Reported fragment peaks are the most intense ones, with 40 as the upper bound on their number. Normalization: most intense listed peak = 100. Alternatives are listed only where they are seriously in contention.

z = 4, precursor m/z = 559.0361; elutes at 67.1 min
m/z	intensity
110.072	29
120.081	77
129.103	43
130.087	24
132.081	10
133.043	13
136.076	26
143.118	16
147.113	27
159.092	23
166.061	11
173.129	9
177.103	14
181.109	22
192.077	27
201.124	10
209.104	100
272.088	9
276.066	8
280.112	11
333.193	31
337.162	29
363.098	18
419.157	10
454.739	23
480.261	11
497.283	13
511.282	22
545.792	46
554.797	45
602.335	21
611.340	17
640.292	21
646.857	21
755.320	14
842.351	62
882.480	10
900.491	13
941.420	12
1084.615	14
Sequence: AHQVTTRNLSLAVSDC(cam)FWK (0.99)
Precursor mass error: +1.9 ppm
Bonds covered: 13 of 18
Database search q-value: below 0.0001
Protein match: Dynamin-like GTPase OPA1, mitochondrial (Opa1, P58281)
Taxon: Mus musculus
Order taken from the database: A1-H2, V4-N8
Labelled peaks:
* 110.072 = H immonium
* 120.081 = F immonium
* 129.103 = y1-H2O
* 130.087 = y1-NH3
* 133.043 = C(cam) immonium
* 147.113 = y1
* 159.092 = W immonium
* 173.129 = internal-VT-CO
* 181.109 = a2
* 201.124 = internal-VT
* 209.104 = b2
* 276.066 = internal-DC(cam)
* 333.193 = y2
* 337.162 = b3
* 363.098 = internal-SDC(cam)
* 454.739 = b8++
* 480.261 = y3
* 511.282 = b9++
* 545.792 = b10-H2O++
* 554.797 = b10++
* 602.335 = b11-H2O++
* 611.340 = b11++
* 640.292 = y4
* 646.857 = b12++
* 755.320 = y5
* 842.351 = y6
* 941.420 = y7

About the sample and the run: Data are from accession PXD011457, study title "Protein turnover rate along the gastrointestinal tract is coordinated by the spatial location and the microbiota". Species sampled: Mus musculus. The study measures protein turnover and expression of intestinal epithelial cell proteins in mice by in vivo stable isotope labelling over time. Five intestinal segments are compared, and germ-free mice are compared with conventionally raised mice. Protein digestion was performed with trypsin. Fragmentation: HCD.